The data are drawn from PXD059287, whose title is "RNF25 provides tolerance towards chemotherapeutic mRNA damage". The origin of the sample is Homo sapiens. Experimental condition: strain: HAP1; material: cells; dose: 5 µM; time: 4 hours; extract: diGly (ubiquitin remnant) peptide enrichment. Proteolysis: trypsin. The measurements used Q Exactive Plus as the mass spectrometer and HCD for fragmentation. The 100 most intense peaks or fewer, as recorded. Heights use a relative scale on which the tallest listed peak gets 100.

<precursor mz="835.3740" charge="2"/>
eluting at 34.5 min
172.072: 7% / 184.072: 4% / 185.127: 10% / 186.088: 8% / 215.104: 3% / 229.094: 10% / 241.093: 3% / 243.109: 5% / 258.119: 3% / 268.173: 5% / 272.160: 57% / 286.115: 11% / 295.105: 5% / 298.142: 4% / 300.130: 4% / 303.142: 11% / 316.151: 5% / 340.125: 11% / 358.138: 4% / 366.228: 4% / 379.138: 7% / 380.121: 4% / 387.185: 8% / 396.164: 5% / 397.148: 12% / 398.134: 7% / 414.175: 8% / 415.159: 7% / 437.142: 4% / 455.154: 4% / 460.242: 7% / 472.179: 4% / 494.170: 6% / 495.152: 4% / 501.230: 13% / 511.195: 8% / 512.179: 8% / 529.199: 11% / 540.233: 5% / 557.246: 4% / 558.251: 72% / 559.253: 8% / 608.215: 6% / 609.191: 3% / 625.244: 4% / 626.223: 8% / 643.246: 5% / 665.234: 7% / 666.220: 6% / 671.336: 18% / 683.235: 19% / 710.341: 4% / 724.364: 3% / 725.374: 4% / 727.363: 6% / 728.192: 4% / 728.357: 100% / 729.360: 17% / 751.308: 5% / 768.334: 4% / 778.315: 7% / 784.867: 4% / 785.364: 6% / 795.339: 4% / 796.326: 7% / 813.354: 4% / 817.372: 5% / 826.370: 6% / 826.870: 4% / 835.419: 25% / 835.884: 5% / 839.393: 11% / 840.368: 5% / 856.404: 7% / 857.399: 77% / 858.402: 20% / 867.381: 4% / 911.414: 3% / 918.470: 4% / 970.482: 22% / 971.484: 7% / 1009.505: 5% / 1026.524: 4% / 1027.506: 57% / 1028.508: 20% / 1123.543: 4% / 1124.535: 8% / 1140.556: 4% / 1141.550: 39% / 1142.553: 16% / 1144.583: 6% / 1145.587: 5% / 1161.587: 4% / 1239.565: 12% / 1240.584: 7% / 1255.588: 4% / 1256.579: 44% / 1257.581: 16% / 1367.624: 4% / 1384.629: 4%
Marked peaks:
185.127 → y1
272.160 → y2
387.185 → y3
501.230 → y4
558.251 → y5
671.336 → y6
728.357 → y7
857.399 → y8
970.482 → y9
1027.506 → y10
1141.550 → y11
1256.579 → y12
1384.629 → y13
172.072 → b3
229.094 → b4
286.115 → b5
414.175 → b6
529.199 → b7
643.246 → b8
813.354 → b10
710.341 → y7-H2O
839.393 → y8-H2O
840.368 → y8-NH3
1009.505 → y10-H2O
1123.543 → y11-H2O
1124.535 → y11-NH3
1367.624 → y13-NH3
396.164 → b6-H2O
397.148 → b6-NH3
511.195 → b7-H2O
512.179 → b7-NH3
626.223 → b8-NH3
683.235 → b9-NH3
795.339 → b10-H2O
796.326 → b10-NH3
258.119 → a5
826.370 → precursor-H2O^2
186.088 → int(GQ)
243.109 → int(GGQ)
300.130 → int(GGGQ)
358.138 → int(QDN)
415.159 → int(GQDN)
559.253 → y5 M+1
729.360 → y7 M+1
826.870 → precursor-H2O^2 M+1
858.402 → y8 M+1
971.484 → y9 M+1
1028.508 → y10 M+1
1142.553 → y11 M+1
1257.581 → y12 M+1
Candidate: GGGGGQDNGLEGLGNDSR[Label:13C(6)15N(4)] (confident, 99%)
Monoisotopic mass: 1668.7327 Da | Error: +0.4 ppm | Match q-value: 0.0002 | Precursor neutral mass: 1668.733 Da